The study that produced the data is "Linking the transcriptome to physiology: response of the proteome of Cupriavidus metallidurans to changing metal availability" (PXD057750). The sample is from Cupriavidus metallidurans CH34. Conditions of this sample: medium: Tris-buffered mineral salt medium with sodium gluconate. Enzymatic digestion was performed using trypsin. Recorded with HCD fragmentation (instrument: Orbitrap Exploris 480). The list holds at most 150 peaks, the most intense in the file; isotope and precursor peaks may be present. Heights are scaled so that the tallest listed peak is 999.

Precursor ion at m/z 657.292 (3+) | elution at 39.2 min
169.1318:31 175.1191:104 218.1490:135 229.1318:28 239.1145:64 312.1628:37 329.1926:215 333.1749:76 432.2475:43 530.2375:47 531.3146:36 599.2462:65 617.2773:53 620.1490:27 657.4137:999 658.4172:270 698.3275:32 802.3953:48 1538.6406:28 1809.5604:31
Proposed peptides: {"HTYGASVGM[Oxidation]DM[Oxidation]EQVVDAK": "90%"}
Molecular formula: C81H128N22O31S2
Calculated monoisotopic mass: 1968.8557 Da
Backbone bonds with an ion: 7 of 17
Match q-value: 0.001
Protein match: Molybdopterin oxidoreductase (Rmet_3151, Q1LIK3)
Location: 149-166
Taxon: Cupriavidus metallidurans
Neutral mass: 1968.854 Da
Assignments: 218.1490 y2+, 239.1145 b2+, 333.1749 y3+, 432.2475 y4+, 530.2375 b5+, 531.3146 y5+, 599.2462 b6-H2O+, 617.2773 b6+, 698.3275 b7-H2O+, 1538.6406 b14+